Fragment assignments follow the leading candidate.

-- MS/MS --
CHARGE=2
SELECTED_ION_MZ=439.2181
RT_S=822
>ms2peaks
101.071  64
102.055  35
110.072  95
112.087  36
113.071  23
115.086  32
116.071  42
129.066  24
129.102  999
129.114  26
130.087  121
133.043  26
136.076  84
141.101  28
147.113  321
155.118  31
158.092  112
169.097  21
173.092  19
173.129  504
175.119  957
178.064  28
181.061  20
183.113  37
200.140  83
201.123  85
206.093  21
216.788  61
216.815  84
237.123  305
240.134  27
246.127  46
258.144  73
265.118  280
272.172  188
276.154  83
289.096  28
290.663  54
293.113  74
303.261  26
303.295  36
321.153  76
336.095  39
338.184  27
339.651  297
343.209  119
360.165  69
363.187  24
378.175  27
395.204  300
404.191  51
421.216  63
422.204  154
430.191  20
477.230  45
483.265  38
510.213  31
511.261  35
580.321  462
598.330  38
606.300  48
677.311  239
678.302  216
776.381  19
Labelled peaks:
102.055,imm(E)
129.102,y1-H2O
130.087,y1-NH3
147.113,y1
173.129,a2
183.113,b2-H2O
201.123,b2
258.144,y2-H2O
276.154,y2
363.187,y3
477.230,y4
677.311,y6
776.381,y7
Candidate: TVAENSEK (firm)
Chemical formula: C35H60N10O16; Theoretical neutral mass: 876.4189 Da; Precursor error: +3.2 ppm; Cleavages seen: 6 of 7; Organism: Homo sapiens; Measured neutral mass: 876.422 Da; Order taken from the database: A3-E4

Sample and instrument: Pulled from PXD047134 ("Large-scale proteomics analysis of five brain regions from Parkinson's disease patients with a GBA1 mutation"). Sample species: Homo sapiens. Experimental condition: material: brain tissue; clinical group: idiopathic Parkinson's disease. The proteins underwent trypsin digestion. Mass spectrometer Q Exactive HF, fragmentation HCD.